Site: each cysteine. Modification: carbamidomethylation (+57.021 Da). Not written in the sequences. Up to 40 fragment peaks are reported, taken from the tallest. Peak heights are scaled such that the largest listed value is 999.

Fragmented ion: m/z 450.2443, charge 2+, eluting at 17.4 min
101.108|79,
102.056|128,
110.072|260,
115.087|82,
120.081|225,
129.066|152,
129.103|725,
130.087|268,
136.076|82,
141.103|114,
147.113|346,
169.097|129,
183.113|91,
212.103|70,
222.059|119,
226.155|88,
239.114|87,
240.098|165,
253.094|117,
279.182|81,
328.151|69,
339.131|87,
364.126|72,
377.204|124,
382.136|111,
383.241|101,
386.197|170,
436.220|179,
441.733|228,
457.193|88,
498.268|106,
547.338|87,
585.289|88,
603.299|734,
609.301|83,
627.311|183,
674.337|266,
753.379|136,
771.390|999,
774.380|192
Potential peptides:
  KPAPETEK: very high
Modified residues: none; Calculated mass: 898.4760 Da; Mass error: -2.2 ppm; Backbone bonds with an ion: 5 of 7; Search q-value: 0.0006; Observed mass: 898.474 Da; Termini: one end was not made by the enzyme; Residues whose order the peaks leave open: P4-E5, T6-E7
Fragment assignments: {"y7": 771.39, "y5": 603.30, "y1-H2O": 129.10, "y1": 147.11, "y1-NH3": 130.09, "y6": 674.34, "precursor-NH3^2": 441.73, "y7^2": 386.20, "b7": 753.38, "int. PA": 169.10, "imm. E": 102.06, "y3": 377.20, "int. PA-CO": 141.10, "y5-H2O": 585.29, "int. PETE": 457.19, "b2": 226.16, "b3-H2O": 279.18, "a1": 101.11, "int. PET": 328.15}

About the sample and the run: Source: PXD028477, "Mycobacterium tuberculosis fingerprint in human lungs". Organisms in this study: Homo sapiens and Mycobacterium tuberculosis H37Rv. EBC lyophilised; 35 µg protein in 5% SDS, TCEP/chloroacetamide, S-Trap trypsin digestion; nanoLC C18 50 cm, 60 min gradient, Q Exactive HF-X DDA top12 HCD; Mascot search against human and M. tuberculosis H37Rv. The sample: material: exhaled breath condensate; extract: total protein, trypsin digest. Protease used: trypsin. The data come from Q Exactive HF-X.